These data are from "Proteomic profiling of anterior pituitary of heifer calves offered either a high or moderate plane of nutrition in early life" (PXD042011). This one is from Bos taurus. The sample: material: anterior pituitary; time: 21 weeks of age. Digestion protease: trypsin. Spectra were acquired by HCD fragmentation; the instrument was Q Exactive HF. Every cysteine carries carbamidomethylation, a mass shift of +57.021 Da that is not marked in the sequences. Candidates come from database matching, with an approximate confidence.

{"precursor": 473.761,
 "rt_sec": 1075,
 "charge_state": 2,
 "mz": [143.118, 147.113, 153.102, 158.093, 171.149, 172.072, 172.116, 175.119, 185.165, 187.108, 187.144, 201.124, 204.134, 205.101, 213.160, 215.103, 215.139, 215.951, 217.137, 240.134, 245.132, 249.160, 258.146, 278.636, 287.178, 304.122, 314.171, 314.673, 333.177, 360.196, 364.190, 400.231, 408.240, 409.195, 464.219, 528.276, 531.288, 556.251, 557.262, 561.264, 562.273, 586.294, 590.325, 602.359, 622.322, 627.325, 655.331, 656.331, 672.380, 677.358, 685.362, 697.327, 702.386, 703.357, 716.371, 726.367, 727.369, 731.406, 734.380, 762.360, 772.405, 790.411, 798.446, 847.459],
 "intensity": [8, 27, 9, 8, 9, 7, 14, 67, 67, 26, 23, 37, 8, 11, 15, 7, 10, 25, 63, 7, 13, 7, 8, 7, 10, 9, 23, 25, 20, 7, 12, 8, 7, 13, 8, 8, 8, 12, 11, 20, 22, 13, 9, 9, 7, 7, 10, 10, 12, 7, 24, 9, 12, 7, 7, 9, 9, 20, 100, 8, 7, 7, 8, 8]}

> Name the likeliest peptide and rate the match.
MLEEIRR
Assignment confidence: probable

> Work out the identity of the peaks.
175.12: y(1)
287.18: y(4)(2+)
702.39: y(5)
408.24: y(6)(2+)
245.13: b(2)
772.41: b(6)
158.09: y(1)-NH3
685.36: y(5)-NH3
798.45: y(6)-NH3
217.14: a(2)
528.28: internal-EEIR

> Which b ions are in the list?
b2 and b6.

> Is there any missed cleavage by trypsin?
The peptide has 1, after R6.